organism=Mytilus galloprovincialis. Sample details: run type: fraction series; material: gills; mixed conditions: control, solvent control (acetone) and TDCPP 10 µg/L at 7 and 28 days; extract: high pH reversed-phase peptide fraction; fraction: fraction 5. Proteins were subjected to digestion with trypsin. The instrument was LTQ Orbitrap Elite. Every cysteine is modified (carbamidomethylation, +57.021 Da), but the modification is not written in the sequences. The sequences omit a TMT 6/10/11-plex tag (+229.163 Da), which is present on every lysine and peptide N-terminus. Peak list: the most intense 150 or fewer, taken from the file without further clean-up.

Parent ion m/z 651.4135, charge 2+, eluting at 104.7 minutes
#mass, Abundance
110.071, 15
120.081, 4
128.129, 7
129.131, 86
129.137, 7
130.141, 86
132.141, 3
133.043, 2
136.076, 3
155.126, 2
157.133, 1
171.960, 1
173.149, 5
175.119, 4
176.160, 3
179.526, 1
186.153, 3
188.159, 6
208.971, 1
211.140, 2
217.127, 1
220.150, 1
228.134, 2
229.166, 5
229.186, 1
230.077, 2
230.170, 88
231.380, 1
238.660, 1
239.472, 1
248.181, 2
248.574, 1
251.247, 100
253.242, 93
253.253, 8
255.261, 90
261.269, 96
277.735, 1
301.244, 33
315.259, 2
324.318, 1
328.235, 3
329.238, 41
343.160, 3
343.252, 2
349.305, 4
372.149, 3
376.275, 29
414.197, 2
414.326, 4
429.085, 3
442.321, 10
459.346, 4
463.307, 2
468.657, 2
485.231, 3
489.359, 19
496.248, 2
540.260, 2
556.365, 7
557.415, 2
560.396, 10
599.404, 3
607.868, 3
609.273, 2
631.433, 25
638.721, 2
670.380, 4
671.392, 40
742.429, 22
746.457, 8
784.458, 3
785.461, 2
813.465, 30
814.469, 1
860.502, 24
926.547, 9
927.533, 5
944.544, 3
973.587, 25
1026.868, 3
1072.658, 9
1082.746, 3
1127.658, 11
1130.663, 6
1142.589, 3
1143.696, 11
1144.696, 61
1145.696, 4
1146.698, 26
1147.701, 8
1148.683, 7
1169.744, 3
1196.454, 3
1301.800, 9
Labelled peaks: 376.275 is y1 +K; 489.359 is y2 +L; 560.396 is y3 +A; 631.433 is y4 +A; 746.457 is y5 +D; 860.502 is y6 +N; 973.587 is y7 +I; 329.238 is b1 +V; 442.321 is b2 +I; 556.365 is b3 +N; 671.392 is b4 +D; 742.429 is b5 +A; 813.465 is b6 +A; 926.547 is b7 +L; 301.244 is a1; 414.326 is a2; 343.160 is internal IND; 372.149 is internal NDAA; 414.197 is internal INDA; 230.170 is tag ion; 128.129 is tag reporter; 129.131 is tag reporter; 129.137 is tag reporter; 130.141 is tag reporter; 814.469 is b6 isotope
Match: VINDAALK
Assignment confidence: confident, 99%
Chemical formula: C53[13C]8H106N12[15N]2O16
Error: +0.3 ppm
Share of listed intensity explained: 47%
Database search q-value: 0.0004
From protein: Malate dehydrogenase, cytoplasmic (MGAL_10B021662, A0A8B6C578)
Species: Mytilus galloprovincialis
Residues whose order the peaks leave open: none